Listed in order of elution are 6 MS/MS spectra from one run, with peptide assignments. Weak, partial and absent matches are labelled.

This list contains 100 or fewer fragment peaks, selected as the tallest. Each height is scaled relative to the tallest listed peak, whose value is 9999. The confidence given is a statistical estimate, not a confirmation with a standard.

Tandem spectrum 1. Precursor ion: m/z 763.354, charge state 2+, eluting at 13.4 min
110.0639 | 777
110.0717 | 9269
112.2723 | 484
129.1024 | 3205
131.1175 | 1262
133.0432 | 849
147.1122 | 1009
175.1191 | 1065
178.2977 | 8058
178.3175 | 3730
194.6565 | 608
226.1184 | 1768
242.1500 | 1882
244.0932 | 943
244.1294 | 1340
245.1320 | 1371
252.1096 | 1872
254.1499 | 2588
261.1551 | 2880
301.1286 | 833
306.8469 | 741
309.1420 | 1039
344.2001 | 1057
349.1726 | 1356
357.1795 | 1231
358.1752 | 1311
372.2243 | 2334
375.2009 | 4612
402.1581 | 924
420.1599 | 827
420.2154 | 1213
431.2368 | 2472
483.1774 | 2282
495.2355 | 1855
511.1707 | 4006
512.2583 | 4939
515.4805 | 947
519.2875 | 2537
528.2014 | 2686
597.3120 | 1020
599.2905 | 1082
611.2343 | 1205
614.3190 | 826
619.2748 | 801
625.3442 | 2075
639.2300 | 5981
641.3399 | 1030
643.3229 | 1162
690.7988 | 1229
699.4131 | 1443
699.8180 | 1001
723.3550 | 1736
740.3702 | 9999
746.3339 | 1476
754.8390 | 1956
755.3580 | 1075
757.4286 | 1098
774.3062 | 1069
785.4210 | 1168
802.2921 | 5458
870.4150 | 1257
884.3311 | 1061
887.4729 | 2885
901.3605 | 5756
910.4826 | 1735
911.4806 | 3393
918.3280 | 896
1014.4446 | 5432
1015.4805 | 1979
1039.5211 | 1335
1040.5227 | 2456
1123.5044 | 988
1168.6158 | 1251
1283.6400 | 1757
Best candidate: [+27.9949]-QGC[+57.0215]HQYVIHNNK [very likely]
Bonds covered: 8 of 11 | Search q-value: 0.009 | Order taken from the database: Q1-H4
Explained peaks: 110.0717 immonium H | 639.2300 b5 | 901.3605 b7 | 802.2921 b6 | 1014.4446 b8 | 512.2583 y4 | 375.2009 y3 | 511.1707 b4 | 129.1024 y1-H2O | 887.4729 y7 | 261.1551 y2 | 483.1774 a4 | 625.3442 y5 | 754.8390 precursor-NH3^2 | 495.2355 y4-NH3 | 244.1294 y2-NH3 | 358.1752 y3-NH3 | 611.2343 a5 | 884.3311 b7-NH3 | 147.1122 y1 | 133.0432 immonium C(cam)

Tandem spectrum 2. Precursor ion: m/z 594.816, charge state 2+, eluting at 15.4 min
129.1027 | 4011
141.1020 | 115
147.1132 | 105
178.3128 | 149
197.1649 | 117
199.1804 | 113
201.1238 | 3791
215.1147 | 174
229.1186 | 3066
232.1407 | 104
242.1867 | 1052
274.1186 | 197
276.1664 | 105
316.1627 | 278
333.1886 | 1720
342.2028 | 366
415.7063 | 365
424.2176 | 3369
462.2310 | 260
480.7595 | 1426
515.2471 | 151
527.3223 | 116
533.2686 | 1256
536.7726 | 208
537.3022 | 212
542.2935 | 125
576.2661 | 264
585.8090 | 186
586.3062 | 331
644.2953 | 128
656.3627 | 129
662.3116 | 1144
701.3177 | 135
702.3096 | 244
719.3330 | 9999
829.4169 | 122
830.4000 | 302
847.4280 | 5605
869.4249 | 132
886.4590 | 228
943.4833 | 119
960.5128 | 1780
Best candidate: no peptide assigned

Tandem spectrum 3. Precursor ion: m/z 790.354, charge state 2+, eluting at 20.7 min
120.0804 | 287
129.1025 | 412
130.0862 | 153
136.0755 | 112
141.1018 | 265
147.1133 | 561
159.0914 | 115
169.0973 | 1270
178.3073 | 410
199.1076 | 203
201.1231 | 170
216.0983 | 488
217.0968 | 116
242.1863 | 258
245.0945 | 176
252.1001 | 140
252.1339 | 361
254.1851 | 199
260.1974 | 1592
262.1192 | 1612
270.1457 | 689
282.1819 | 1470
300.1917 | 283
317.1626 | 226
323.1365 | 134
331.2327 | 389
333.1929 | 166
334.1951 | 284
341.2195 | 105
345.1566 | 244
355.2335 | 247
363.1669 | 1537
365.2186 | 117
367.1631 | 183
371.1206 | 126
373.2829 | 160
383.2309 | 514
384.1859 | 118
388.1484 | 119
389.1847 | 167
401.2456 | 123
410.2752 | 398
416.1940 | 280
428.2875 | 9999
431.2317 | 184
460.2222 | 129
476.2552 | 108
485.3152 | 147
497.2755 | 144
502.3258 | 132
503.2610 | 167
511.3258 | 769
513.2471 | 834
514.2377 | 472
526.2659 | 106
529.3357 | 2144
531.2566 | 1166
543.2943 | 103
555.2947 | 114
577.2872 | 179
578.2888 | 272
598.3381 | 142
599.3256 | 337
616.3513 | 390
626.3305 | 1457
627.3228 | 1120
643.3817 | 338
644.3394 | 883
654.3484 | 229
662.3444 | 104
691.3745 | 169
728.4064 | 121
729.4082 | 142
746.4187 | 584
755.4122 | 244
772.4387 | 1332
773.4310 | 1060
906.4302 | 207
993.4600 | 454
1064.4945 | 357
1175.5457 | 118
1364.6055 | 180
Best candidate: TNGDQASC[+57.0215]EN[+0.9840]ELLK [very likely]
Bonds covered: 9 of 13 | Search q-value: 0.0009 | Order taken from the database: T1-N2, G3-D4, C8-N10
Explained peaks: 260.1974 y2 | 147.1133 y1 | 216.0983 b2 | 993.4600 y8 | 129.1025 y1-H2O | 1064.4945 y9 | 242.1863 y2-H2O | 906.4302 y7 | 1364.6055 y12 | 373.2829 y3 | 130.0862 y1-NH3 | 502.3258 y4 | 371.1206 b4-NH3 | 388.1484 b4

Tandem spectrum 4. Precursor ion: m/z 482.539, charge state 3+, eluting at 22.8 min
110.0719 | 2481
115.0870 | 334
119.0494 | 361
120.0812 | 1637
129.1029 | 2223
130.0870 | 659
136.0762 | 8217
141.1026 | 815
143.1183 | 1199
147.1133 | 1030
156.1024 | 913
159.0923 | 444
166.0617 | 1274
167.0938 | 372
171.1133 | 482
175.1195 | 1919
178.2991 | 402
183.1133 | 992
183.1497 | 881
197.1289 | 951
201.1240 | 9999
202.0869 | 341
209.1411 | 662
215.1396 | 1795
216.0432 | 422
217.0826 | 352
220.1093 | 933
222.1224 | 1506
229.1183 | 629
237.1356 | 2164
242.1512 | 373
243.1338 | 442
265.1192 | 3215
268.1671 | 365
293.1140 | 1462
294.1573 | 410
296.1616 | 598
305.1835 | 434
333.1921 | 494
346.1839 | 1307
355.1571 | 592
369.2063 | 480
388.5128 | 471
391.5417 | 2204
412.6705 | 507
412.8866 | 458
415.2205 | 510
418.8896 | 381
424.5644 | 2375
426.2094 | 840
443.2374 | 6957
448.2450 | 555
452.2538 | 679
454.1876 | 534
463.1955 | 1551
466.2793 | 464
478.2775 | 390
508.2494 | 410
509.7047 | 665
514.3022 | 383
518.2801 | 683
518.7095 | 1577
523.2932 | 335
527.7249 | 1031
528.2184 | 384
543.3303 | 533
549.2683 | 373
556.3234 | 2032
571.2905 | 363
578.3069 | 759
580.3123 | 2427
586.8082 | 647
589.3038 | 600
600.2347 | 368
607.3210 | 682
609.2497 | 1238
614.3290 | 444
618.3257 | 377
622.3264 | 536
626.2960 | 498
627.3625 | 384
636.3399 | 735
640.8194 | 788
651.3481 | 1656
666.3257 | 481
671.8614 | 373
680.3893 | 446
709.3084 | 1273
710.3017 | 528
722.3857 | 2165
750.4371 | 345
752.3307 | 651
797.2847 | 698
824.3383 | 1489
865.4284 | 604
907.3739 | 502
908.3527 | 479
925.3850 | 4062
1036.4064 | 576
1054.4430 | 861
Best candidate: DIYETDY[+79.9663]YRK [very likely]; else DIYETDYY[+79.9663]RK [long shot]
These differ only in where the modification sits.
Bonds covered: 6 of 9 | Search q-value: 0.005 | Order taken from the database: D1-I2, Y3-E4, Y8-R9
Explained peaks for the first candidate: 201.1240 a2 | 136.0762 immonium Y | 925.3850 y6 | 129.1029 y1-H2O | 518.7095 y7-H2O^2 | 463.1955 y6^2 | 824.3383 y5 | 709.3084 y4 | 609.2497 y8^2 | 147.1133 y1 | 130.0870 y1-NH3 | 229.1183 b2 | 355.1571 y4^2 | 1036.4064 y7-H2O | 454.1876 y6-H2O^2 | 412.6705 y5^2 | 907.3739 y6-H2O | 908.3527 y6-NH3 | 466.2793 y3 | 216.0432 immonium Y(ph)

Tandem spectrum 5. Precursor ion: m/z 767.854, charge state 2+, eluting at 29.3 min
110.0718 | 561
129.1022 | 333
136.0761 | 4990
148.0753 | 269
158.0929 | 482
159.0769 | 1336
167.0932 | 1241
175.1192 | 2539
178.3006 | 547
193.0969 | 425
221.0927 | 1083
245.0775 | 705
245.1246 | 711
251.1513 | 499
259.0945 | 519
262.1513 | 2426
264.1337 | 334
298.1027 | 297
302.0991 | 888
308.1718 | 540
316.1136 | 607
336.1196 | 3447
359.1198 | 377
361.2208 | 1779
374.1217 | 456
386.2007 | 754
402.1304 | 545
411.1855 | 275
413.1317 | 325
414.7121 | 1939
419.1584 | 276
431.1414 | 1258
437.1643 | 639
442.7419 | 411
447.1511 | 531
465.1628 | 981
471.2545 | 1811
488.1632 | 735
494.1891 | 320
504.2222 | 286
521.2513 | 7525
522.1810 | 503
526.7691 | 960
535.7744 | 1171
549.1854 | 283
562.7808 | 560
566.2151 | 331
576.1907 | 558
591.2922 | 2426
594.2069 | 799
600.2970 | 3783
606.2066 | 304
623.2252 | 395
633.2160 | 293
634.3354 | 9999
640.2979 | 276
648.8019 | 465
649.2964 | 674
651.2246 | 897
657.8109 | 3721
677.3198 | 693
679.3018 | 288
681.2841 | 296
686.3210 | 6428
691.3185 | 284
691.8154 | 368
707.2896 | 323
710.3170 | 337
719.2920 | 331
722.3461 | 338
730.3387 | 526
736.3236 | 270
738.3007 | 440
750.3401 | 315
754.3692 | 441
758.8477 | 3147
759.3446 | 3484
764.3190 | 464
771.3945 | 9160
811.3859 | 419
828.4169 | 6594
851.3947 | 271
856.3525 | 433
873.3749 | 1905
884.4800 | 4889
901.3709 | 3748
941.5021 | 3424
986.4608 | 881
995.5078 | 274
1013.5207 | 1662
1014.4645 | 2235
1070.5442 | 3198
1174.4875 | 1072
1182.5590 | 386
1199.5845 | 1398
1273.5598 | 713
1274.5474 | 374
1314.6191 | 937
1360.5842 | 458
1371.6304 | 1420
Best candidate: YGDEELH[+57.0215]LC[+57.0215]VSR [toss-up]; else YGDEE[+57.0215]LHLC[+57.0215]VSR [long shot]
These differ only in where the modification sits.
Explained peaks for the first candidate: 634.3354 y5 | 521.2513 y4 | 828.4169 y6 | 686.3210 y11^2 | 136.0761 immonium Y | 600.2970 y9^2 | 901.3709 b7 | 657.8109 y10^2 | 759.3446 precursor-NH3^2 | 336.1196 b3 | 941.5021 y7 | 1070.5442 y8 | 758.8477 precursor-H2O^2 | 175.1192 y1 | 262.1513 y2 | 591.2922 y9-H2O^2 | 1014.4645 b8 | 414.7121 y6^2 | 873.3749 a7 | 471.2545 y7^2 | 361.2208 y3 | 1371.6304 y11 | 1199.5845 y9 | 431.1414 internal GDEE | 535.7744 y8^2 | 221.0927 b2 | 1174.4875 b9 | 465.1628 b4 | 526.7691 y8-H2O^2 | 1314.6191 y10 | 302.0991 internal GDE | 986.4608 a8 | 594.2069 b5 | 1273.5598 b10 | 245.1246 y2-NH3 | 245.0775 internal DE | 677.3198 y11-H2O^2 | 649.2964 y10-NH3^2 | 437.1643 a4 | 110.0718 immonium H | 576.1907 b5-H2O | 308.1718 internal LH[+57.0215] | 447.1511 b4-H2O | 259.0945 internal EE | 158.0929 y1-NH3 | 648.8019 y10-H2O^2 | 1360.5842 b11 | 374.1217 internal DEE | 193.0969 a2 | 811.3859 y6-NH3 | 1182.5590 y9-NH3 | 566.2151 a5 | 707.2896 b6 | 504.2222 y4-NH3

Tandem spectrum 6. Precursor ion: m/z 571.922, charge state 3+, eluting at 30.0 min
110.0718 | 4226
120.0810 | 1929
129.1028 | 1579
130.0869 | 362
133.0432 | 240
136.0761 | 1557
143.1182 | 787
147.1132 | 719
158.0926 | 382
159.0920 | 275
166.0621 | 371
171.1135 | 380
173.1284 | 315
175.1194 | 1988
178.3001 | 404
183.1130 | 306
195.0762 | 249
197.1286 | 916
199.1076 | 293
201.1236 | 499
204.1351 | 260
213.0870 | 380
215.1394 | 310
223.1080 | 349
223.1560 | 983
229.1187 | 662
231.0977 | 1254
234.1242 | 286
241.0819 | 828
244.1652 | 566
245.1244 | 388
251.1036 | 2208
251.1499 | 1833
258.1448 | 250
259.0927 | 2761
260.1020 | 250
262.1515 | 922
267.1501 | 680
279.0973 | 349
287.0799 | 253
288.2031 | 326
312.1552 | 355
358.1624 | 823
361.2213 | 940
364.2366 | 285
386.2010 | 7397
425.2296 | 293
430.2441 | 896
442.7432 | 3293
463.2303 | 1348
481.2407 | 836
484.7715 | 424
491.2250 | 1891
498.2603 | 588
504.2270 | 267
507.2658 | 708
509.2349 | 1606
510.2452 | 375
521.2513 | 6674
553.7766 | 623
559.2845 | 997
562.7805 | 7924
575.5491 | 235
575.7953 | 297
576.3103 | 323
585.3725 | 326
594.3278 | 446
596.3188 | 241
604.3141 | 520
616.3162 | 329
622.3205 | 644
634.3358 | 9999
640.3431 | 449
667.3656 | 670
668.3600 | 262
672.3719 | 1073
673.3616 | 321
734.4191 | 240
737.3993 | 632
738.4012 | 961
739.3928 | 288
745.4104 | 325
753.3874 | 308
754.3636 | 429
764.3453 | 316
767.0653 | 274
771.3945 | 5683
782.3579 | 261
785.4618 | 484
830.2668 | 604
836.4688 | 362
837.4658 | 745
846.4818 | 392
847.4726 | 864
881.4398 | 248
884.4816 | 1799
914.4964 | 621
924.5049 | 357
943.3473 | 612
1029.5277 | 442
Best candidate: RY[+79.9663]GDEELHLC[+57.0215]VSR [very likely]
Bonds covered: 8 of 12 | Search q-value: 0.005 | Order taken from the database: R1-E5
Explained peaks: 634.3358 y5 | 562.7805 y9-H2O^2 | 386.2010 y6^2 | 521.2513 y4 | 771.3945 y6 | 110.0718 immonium H | 442.7432 y7^2 | 259.0927 internal EE | 175.1194 y1 | 251.1499 internal LH | 884.4816 y7 | 509.2349 internal EELH | 136.0761 immonium Y | 231.0977 internal EE-CO | 223.1560 internal LH-CO | 361.2213 y3 | 262.1515 y2 | 241.0819 internal EE-H2O | 507.2658 y8^2 | 830.2668 b6 | 498.2603 y8-H2O^2 | 754.3636 y6-NH3 | 245.1244 y2-NH3 | 158.0926 y1-NH3 | 753.3874 y6-H2O | 364.2366 internal LHL | 504.2270 y4-NH3 | 133.0432 immonium C(cam)

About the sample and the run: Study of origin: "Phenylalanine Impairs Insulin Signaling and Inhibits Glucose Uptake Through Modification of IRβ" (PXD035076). Species of origin: Homo sapiens. The study asks whether phenylalanine impairs insulin signalling by modifying the insulin receptor. FLAG-tagged insulin receptor was expressed in HepG2 cells grown without or with methyl-phenylalanine, immunoprecipitated and analysed by LC-MS/MS to detect phenylalanylation of lysine 1057/1079 of the receptor beta chain. Recorded for this sample: strain: HepG2; material: cells; genotype: ectopic expression of FLAG-tagged insulin receptor; extract: anti-FLAG immunoprecipitation of insulin receptor, on-bead trypsin digest. Protease: trypsin. Fragmentation was carried out by HCD, with Orbitrap Fusion Lumos as the instrument.